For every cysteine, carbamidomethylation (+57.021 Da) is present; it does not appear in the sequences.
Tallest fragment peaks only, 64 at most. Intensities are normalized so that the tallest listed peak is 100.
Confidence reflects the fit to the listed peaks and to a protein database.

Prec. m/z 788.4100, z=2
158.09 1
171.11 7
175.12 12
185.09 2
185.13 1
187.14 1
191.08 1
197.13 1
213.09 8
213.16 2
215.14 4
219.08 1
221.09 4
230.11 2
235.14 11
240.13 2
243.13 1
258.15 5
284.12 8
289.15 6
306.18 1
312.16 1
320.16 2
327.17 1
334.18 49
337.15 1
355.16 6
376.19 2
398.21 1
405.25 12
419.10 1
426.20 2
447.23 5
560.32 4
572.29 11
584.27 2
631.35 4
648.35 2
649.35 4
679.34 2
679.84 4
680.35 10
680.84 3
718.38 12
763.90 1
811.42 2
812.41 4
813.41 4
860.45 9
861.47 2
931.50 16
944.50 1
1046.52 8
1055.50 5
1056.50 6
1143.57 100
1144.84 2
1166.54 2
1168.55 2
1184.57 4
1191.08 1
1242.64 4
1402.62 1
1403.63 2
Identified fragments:
- y1+, 175.12
- y3+, 376.19
- y4+, 447.23
- y5+, 560.32
- y6+, 631.35
- y7+, 718.38
- y9+, 860.45
- y10+, 931.50
- y11+, 1046.52
- y12+, 1143.57
- y12++, 572.29
- y13+, 1242.64
- b2+, 171.11
- b3+, 334.18
- y1-NH3+, 158.09
- a3+, 306.18
- internal PD-CO, 185.09
- internal AL, 185.13
- internal VP, 197.13
- internal PD, 213.09
- internal GY, 221.09
- internal AAS, 230.11
- internal PDA, 284.12
- internal VPD, 312.16
- internal GYV, 320.16
- internal PDAA, 355.16
- internal PDAAA, 426.20
Rank 1: LGYVPDAAASALASNR
Probability: 99%
Runners-up: nothing close
PTMs: none
Chemical formula: C68H110N20O23
Calculated mass: 1574.8053 Da
Precursor mass error: +0.1 ppm
From protein: Transcriptional regulator, LacI family (SPOA0336, Q5LKP5)
Location: 51-66
Protein's organism: Ruegeria pomeroyi
Neutral mass: 1574.805 Da
Residues the ladder does not order: L1-G2, S14-N15

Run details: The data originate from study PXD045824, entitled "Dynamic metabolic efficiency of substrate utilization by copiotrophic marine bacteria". Species in the dataset: Alteromonas macleodii and Ruegeria pomeroyi DSS-3. The sample: strain: DSS-3; material: cells; medium: acetate. Digestion of the proteins employed trypsin. Data were collected on Orbitrap Fusion.